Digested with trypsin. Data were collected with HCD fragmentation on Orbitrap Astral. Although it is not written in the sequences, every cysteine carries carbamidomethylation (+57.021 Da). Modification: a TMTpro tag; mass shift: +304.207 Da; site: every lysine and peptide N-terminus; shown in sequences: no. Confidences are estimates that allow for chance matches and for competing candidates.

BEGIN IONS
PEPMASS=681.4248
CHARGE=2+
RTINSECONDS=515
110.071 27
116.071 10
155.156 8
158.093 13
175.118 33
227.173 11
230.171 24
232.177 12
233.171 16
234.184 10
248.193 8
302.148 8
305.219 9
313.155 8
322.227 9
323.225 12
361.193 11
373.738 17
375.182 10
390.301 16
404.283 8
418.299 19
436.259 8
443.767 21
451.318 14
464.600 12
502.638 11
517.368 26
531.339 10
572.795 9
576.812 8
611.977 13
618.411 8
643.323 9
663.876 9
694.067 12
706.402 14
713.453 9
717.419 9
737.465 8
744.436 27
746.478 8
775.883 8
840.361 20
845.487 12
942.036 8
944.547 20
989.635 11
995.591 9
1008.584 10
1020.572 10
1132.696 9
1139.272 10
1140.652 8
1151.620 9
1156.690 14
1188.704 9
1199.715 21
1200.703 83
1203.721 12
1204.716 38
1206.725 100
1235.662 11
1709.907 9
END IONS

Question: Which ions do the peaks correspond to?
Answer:
175.118 → y1 +R
744.436 → y8
845.487 → y9 +T
944.547 → y10 +V
418.299 → b1 +L
517.368 → b2 +V
618.411 → b3 +T
746.478 → b5 +GA
158.093 → y1-NH3
390.301 → a1

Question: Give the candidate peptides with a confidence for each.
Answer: LVTGATGLLGR
Estimated confidence: very strong

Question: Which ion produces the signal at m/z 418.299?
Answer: m/z 418.299 is identified as b1, representing the first residue (L), charge 1+.